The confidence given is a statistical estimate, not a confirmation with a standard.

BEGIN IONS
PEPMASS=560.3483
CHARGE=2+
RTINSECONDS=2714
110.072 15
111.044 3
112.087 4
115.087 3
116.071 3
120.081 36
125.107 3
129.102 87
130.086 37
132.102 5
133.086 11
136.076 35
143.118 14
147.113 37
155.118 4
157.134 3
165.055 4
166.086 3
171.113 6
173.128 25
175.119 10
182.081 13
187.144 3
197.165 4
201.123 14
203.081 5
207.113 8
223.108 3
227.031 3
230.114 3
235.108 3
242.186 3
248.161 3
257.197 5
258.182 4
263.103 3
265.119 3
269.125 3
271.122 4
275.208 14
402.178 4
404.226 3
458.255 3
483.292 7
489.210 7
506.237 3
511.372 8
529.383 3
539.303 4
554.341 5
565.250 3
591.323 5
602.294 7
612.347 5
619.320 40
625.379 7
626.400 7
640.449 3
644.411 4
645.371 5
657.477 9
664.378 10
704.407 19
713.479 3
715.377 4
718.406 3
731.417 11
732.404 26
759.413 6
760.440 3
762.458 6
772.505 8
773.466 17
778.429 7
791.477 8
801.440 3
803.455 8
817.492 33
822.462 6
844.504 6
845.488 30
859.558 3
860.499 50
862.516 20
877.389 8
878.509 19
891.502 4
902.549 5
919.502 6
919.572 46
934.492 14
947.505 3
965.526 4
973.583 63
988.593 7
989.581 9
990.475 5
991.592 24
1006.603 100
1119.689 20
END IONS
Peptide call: LSFDRILKK
Confidence: 0.99
Mods: none | Calculated mass: 1118.6812 Da | Error: +0.8 ppm | Intensity explained: 60% | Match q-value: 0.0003 | Protein: Tyrosine-protein kinase JAK1 (JAK1, P23458) | Location: 573-581 | Organism: Homo sapiens | Neutral mass: 1118.682 Da | Order not shown by the fragments: none
Fragment ions: imm(R-NH3) = 112.087 | imm(F) = 120.081 | y(1)-H2O = 129.102 | y(1)-NH3 = 130.086 | y(1) = 147.113 | a(2) = 173.128 | b(2) = 201.123 | int. SF-CO = 207.113 | int. SF = 235.108 | int. LK = 242.186 | y(2)-H2O = 257.197 | y(2)-NH3 = 258.182 | int. FD = 263.103 | y(2) = 275.208 | int. SFDR = 506.237 | int. RILK = 511.372 | a(5) = 591.323 | b(5)-NH3 = 602.294 | b(5) = 619.320 | y(5)-NH3 = 640.449 | y(5) = 657.477 | a(6) = 704.407 | b(6)-NH3 = 715.377 | b(6) = 732.404 | y(6) = 772.505 | a(7) = 817.492 | b(7) = 845.488 | y(7)-NH3 = 902.549 | y(7) = 919.572 | b(8) = 973.583 | y(8)-H2O = 988.593 | y(8)-NH3 = 989.581 | y(8) = 1006.603 | p = 1119.689

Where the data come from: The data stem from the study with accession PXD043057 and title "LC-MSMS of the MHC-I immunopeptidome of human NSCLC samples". The sample was obtained from Homo sapiens. The sample: material: lung tumor tissue; clinical group: non-small cell lung carcinoma; extract: MHC class I immunoprecipitation (W6/32), eluted peptides. No protease digestion was performed before the peptides were measured. The peptides were measured on orbitrap.